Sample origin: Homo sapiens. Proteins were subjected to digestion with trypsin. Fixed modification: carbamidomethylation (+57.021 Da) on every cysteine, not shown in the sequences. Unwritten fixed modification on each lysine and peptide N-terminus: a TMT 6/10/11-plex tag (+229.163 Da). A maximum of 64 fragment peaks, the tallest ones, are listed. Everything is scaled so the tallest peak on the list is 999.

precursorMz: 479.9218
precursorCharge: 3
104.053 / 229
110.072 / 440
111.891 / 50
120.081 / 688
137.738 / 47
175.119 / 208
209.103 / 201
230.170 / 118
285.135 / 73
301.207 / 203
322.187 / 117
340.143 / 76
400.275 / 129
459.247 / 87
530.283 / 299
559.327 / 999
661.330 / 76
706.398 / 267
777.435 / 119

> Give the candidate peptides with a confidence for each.
LTDFAMAHFR
Posterior probability: 99%

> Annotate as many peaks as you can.
immonium M 104.053
immonium H 110.072
immonium F 120.081
y1 175.119
internal AH 209.103
tag ion 230.170
internal HF 285.135
y2 322.187
internal MAH 340.143
y3 459.247
y4 530.283
b3 559.327
y5 661.330
b4 706.398
b5 777.435